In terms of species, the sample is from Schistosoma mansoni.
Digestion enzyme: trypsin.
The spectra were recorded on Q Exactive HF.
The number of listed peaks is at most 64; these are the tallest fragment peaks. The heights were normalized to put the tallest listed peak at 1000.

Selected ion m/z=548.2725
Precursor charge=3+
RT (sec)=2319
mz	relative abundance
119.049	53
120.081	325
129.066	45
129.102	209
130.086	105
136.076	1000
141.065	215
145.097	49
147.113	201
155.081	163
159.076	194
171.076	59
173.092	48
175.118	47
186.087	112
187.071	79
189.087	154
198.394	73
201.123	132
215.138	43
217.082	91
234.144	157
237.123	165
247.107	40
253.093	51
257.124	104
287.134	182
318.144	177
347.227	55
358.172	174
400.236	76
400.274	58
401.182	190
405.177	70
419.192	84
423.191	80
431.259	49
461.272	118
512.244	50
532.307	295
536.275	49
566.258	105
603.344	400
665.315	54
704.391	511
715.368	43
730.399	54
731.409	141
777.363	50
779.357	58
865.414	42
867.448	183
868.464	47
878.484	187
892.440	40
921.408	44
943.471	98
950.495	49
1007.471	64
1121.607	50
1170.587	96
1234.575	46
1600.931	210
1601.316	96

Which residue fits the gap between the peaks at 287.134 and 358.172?
The gap is 71.038, which matches alanine (A), residue mass 71.037.

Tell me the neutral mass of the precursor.
A neutral mass of 1641.796 Da follows from (m/z − 1.00728) × 3.

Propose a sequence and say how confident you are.
TGQAPGYTYTAANISK
Conf.: 0.99

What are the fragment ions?
Imm-Y 136.076, y7 704.391, y6 603.344, y5 532.307, b2-18 141.065, y1-18 129.102, y1 147.113, b2 159.076, y8 867.448, b3 287.134, internal PGY 318.144, b4 358.172, internal PG 155.081, y2 234.144, internal IS 201.123, y4 461.272, internal GQ 186.087, y1-17 130.086, internal GQA 257.124, internal PGYT 419.192, y3 347.227, b6 512.244, internal TA-28 145.097, y9-18 950.495, internal TA 173.092, b9-18 921.408
Further peaks fit a co-eluting peptide: ADIEAHDINELM(ox)EK [z=3] - b2 187.071, y3 423.191, y4 536.275, y5 665.315, y6 779.357, y7 892.440, y8 1007.471